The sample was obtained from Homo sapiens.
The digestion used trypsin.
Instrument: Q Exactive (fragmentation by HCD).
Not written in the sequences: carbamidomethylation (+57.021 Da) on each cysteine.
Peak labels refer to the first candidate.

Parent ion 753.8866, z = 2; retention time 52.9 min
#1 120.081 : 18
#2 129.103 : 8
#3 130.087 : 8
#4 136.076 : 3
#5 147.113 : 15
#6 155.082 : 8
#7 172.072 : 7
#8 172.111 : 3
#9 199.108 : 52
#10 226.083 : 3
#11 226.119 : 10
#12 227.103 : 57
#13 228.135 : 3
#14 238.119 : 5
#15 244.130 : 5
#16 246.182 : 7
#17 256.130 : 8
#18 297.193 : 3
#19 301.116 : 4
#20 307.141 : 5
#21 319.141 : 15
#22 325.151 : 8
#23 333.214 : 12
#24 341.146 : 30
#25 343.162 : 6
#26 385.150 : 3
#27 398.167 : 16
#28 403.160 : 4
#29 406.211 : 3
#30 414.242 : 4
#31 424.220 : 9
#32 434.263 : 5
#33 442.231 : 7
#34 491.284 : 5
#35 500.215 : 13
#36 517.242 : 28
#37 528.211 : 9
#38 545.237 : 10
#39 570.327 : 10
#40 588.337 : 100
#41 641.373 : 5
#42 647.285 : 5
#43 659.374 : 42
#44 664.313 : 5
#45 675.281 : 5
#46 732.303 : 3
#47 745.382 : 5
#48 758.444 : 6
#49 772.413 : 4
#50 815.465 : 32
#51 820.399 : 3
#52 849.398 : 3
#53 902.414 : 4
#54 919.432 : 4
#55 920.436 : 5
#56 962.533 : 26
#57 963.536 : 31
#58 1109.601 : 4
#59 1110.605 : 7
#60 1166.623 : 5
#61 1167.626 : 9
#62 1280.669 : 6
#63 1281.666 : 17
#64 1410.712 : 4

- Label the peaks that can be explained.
  120.081 = immonium F, 129.103 = y1-H2O, 130.087 = y1-NH3, 147.113 = y1, 155.082 = PG internal, 172.072 = NG internal, 199.108 = a2, 226.119 = APG internal, 227.103 = b2, 228.135 = GVA internal, 238.119 = PGT-H2O internal, 246.182 = y2, 256.130 = PGT internal, 301.116 = ENG internal, 319.141 = NGF internal, 333.214 = y3, 341.146 = b3, 343.162 = PGTS internal, 398.167 = b4, 434.263 = y4, 442.231 = PGTSV internal, 491.284 = y5, 517.242 = a5, 528.211 = b5-NH3, 545.237 = b5, 570.327 = y6-H2O, 588.337 = y6, 659.374 = y7, 675.281 = b6-NH3, 732.303 = b7-NH3, 758.444 = y8, 815.465 = y9, 902.414 = b9-NH3, 919.432 = b9, 920.436 = b9 M+1, 962.533 = y10, 963.536 = y10 M+1, 1109.601 = y11, 1166.623 = y12, 1280.669 = y13

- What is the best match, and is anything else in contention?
  PENGFFGVAPGTSVK - confident

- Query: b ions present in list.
  b2, b3, b4, b5 and b9.

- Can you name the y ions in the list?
  y1, y2, y3, y4, y5, y6, y7, y8, y9, y10, y11, y12 and y13.

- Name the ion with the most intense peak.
  The peak at m/z 588.337 comes from y6, that is, the last 6 residues (PGTSVK), charge 1+.